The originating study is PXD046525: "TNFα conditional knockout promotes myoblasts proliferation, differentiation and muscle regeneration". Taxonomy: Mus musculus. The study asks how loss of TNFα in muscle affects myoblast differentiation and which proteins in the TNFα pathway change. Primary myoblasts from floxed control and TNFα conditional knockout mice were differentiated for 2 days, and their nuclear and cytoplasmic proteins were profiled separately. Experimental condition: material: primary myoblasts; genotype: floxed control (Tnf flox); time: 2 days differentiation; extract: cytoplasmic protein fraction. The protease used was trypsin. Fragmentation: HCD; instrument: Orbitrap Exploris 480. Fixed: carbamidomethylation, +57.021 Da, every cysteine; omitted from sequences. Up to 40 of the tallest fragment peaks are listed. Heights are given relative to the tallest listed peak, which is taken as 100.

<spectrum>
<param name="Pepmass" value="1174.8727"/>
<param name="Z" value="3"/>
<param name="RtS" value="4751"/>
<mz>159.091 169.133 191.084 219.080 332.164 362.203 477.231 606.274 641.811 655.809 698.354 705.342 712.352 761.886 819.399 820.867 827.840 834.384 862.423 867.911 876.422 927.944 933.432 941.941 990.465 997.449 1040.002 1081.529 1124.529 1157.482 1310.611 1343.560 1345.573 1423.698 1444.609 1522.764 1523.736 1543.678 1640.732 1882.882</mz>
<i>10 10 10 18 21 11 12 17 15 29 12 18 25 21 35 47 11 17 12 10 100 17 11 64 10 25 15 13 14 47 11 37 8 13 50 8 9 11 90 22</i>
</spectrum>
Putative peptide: SMLLNYQHHWIVDNMPVTWCYEVEDSQK
Match confidence: 99%
Modified residues: only the fixed ones
Calculated monoisotopic mass: 3521.5843 Da
Bond coverage: 19 of 27
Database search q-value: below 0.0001
Protein match: Transmembrane 9 superfamily member 2 (Tm9sf2, P58021)
Protein's organism: Mus musculus
Fragment ions: 159.091 immonium W | 191.084 a2 | 219.080 b2 | 332.164 b3 | 362.203 y3 | 477.231 y4 | 606.274 y5 | 655.809 b10 2+ | 705.342 y6 | 712.352 b11 2+ | 761.886 b12 2+ | 819.399 b13 2+ | 820.867 y13 2+ | 834.384 y7 | 867.911 b14-NH3 2+ | 876.422 b14 2+ | 933.432 b15-NH3 2+ | 941.941 b15 2+ | 990.465 b16 2+ | 997.449 y8 | 1040.002 b17 2+ | 1081.529 b18-H2O 2+ | 1124.529 b9 | 1157.482 y9 | 1310.611 b10 | 1343.560 y10 | 1423.698 b11 | 1444.609 y11 | 1522.764 b12 | 1543.678 y12 | 1640.732 y13 | 1882.882 b15